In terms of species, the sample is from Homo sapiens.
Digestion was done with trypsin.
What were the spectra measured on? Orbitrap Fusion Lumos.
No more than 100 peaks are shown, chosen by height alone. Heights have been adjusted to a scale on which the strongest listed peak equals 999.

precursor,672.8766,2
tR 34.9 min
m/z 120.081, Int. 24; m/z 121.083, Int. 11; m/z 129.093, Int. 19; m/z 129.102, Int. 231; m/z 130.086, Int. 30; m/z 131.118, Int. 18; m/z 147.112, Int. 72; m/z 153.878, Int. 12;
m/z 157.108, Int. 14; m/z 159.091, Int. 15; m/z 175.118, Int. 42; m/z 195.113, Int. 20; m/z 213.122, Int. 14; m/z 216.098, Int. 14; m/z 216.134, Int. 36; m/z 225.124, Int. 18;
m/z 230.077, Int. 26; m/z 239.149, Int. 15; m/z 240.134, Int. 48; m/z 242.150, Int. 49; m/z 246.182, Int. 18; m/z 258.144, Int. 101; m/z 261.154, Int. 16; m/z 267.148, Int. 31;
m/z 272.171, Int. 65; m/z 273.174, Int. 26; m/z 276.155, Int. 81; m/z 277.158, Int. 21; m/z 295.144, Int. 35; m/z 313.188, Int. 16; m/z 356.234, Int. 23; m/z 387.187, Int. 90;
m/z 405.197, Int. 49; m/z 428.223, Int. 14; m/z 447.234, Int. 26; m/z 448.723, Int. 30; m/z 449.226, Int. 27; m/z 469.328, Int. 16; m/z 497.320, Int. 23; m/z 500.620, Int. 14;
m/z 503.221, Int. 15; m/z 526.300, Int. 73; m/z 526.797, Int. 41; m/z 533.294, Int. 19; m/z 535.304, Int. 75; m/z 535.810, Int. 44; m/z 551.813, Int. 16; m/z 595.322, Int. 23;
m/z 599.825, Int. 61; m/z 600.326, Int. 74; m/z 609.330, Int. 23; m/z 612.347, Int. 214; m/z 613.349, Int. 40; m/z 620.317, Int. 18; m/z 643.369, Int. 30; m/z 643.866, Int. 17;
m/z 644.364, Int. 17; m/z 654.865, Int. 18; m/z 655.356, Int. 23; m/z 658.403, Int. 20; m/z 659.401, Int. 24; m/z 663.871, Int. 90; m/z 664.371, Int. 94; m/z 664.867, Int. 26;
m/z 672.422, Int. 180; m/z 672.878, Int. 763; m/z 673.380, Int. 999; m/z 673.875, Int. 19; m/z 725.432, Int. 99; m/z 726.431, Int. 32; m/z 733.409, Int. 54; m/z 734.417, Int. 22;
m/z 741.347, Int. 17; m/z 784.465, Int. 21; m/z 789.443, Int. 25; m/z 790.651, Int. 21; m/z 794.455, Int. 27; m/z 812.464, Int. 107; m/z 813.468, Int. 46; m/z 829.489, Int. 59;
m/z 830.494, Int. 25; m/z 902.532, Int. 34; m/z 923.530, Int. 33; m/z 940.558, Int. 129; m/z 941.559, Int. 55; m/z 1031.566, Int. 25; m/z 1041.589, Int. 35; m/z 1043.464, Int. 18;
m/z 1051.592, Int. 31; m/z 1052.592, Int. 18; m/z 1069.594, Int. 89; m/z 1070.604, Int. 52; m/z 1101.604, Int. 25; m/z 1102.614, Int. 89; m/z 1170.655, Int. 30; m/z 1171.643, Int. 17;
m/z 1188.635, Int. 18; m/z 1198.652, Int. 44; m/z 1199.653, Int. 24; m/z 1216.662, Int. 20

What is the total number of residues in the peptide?
Number of residues: 11.

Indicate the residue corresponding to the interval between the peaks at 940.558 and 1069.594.
Peak-to-peak difference 129.036; matches glutamate (E), residue mass 129.043.

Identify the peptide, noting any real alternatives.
{"RNLLDLSKEEK": "near certain"}

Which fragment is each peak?
y(1)	147.112
y(2)	276.155
y(3)	405.197
y(4)	533.294
y(5)	620.317
y(6)	733.409
y(10)	1188.635
b(4)	497.320
b(5)	612.347
b(6)	725.432
b(7)	812.464
b(8)	940.558
b(9)	1069.594
b(9) 2+	535.304
b(10)	1198.652
b(10) 2+	599.825
y(1)-H2O	129.102
y(1)-NH3	130.086
y(2)-H2O	258.144
y(3)-H2O	387.187
b(5)-NH3	595.322
b(7)-H2O	794.455
b(8)-NH3	923.530
b(9)-H2O	1051.592
b(9)-H2O 2+	526.300
a(4)	469.328
a(7)	784.465
a(10)	1170.655
p-H2O 2+	663.871
p-NH3 2+	664.371
p 2+	672.878
internal SK	216.134
y(2) M+1	277.158
b(9)-H2O 2+ M+1	526.797
b(9) 2+ M+1	535.810
b(10) 2+ M+1	600.326
b(5) M+1	613.349
p-NH3 2+ M+1	664.867
p 2+ M+1	673.380
b(6) M+1	726.431
y(6) M+1	734.417
b(7) M+1	813.468
b(8) M+1	941.559
b(9)-H2O M+1	1052.592
b(9) M+1	1070.604
b(10) M+1	1199.653

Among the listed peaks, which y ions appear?
y1, y2, y3, y4, y5, y6 and y10.

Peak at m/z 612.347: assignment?
m/z 612.347 is identified as b(5), representing the first 5 residues (RNLLD), charge 1+.

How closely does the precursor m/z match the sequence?
The theoretical value, m/z 672.8777, yields a relative error of -1.7 ppm.